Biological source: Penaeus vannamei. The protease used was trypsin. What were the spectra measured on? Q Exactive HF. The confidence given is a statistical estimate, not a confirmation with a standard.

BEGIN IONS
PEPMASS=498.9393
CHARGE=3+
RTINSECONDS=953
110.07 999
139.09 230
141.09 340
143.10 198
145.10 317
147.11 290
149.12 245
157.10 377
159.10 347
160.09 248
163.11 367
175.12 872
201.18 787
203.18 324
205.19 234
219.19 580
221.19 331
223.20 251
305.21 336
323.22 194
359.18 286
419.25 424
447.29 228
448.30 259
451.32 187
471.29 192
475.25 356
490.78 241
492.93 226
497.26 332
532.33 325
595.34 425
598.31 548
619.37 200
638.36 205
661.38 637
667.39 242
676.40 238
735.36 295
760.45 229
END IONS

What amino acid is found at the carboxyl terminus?
Arginine, R.

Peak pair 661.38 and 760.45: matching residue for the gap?
The gap amounts to 99.07; the matching residue is valine (V) at residue mass 99.07.

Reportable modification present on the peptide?
Yep: an iTRAQ 8-plex tag on the N-terminus.

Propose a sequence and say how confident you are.
[+304.2054]-NLEVHTHNAR (very high)

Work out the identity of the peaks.
imm. H = 110.07, y1 = 175.12, y6-H2O 2+ = 359.18, b6-H2O 2+ = 490.78, p-H2O 3+ = 492.93, y4 = 497.26, b2 = 532.33, y5 = 598.31, b3 = 661.38, y6 = 735.36, b4 = 760.45

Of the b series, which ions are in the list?
b2, b3 and b4.

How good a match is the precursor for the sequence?
Theoretical m/z 498.9408; mass error -3.0 ppm.

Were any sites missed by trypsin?
None.

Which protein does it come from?
Aminopeptidase NAALADL1 (C7M84_003070, A0A423TP75), residues 319 to 328.